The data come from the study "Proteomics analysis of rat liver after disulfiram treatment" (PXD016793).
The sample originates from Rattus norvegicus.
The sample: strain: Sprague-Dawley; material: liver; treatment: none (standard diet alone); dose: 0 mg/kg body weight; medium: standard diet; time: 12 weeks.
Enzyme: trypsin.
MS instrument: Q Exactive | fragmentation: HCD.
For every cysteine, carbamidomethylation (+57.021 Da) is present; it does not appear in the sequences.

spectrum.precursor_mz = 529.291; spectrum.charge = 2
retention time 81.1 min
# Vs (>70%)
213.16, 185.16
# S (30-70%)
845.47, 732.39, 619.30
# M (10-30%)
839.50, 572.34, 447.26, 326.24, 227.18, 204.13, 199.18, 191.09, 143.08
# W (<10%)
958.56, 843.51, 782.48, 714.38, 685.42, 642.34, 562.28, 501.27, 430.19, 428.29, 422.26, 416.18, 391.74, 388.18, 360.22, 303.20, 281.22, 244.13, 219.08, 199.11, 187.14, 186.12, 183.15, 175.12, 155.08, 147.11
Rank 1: SMGPLGSPLAK (probable, 90%)
Mods: none
Calculated monoisotopic mass: 1056.5638 Da
Explained intensity: 11%
Cleavages seen: 6 of 10
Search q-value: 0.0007
Species: Rattus norvegicus
Observed mass: 1056.567 Da
Peptide ends: one end was not made by the enzyme
Stretches of unproven order: S1-M2, G6-S7, P8-A10
Fragment annotation: 572.34 y6; 839.50 y9; 191.09 a2; 685.42 y7; 147.11 y1; 428.29 y4; 219.08 b2; 391.74 y8 2+; 782.48 y8